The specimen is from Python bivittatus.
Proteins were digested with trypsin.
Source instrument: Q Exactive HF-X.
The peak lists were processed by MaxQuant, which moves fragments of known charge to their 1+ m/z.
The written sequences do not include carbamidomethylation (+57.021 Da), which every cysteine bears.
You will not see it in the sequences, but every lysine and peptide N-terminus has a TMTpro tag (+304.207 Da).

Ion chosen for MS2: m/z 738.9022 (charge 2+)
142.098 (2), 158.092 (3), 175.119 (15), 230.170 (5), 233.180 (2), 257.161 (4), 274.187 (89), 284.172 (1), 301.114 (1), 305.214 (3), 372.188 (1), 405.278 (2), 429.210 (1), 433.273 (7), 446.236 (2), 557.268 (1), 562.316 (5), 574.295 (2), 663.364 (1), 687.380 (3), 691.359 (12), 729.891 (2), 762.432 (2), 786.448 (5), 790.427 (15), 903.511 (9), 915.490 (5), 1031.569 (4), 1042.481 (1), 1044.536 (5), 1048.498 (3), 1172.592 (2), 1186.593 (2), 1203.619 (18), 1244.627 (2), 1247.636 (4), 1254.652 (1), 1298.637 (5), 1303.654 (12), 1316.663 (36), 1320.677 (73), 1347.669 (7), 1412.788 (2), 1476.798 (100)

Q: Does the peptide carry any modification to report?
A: No, there is none to report.

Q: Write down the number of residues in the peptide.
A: 10 residues long.

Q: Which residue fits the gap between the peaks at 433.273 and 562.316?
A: Spacing 129.043 -> glutamate (E), residue mass 129.043.

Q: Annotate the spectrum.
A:
- y1 +R, 175.119
- y2 +V, 274.187
- y4 +GD, 446.236
- y5 +Q, 574.295
- y6 +I, 687.380
- y7 +V, 786.448
- y8 +E, 915.490
- y9 +E, 1044.536
- b1 +Q, 433.273
- b2 +E, 562.316
- b3 +E, 691.359
- b4 +V, 790.427
- b5 +I, 903.511
- b6 +Q, 1031.569
- b8 +GD, 1203.619
- y1-NH3, 158.092
- y2-NH3, 257.161
- y3-NH3, 372.188
- y4-NH3, 429.210
- y5-NH3, 557.268
- b8-NH3, 1186.593
- a1, 405.278
- a3, 663.364
- a4, 762.432
- parent-H2O(2+), 729.891
- parent, 1476.798
- int. QGD, 301.114
- intact tag, 305.214

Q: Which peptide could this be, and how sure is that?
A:
1. QEEVIQGDVR, secure, 99%

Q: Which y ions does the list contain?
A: y1, y2, y4, y5, y6, y7, y8 and y9.

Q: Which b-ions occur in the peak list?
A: b1, b2, b3, b4, b5, b6 and b8.